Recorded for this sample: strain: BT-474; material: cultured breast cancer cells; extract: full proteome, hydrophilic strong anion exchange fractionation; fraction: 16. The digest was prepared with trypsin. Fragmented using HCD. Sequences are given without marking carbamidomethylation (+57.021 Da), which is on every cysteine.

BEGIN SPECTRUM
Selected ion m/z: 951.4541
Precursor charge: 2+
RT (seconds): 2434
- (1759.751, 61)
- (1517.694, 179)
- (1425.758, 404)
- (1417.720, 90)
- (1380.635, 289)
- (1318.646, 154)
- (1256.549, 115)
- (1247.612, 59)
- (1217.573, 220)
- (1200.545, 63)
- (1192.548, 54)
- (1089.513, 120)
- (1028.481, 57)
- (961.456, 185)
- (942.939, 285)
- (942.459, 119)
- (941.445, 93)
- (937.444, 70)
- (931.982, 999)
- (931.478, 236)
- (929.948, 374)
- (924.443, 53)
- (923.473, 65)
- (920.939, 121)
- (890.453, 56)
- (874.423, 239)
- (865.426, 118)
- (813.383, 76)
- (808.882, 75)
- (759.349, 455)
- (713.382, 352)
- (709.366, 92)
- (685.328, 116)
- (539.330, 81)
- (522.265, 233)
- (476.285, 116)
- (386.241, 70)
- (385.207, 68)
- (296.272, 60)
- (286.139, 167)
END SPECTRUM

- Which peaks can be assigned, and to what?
  476.285 [y4], 874.423 [y8], 961.456 [y9 +S], 1089.513 [y10 +Q], 1217.573 [y11 +Q], 1380.635 [y12 +Y], 1517.694 [y13 +H], 759.349 [y13^2], 808.882 [y14^2 +V], 865.426 [y15^2 +L], 286.139 [b2 +(+43.01)-EL], 385.207 [b3 +V], 522.265 [b4 +H], 685.328 [b5 +Y], 813.383 [b6 +Q], 941.445 [b7 +Q], 1028.481 [b8 +S], 1200.545 [y11-NH3], 942.939 [p-NH3^2]

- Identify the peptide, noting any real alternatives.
  (+43.01)-ELVHYQQSPGEDTSLR (99%)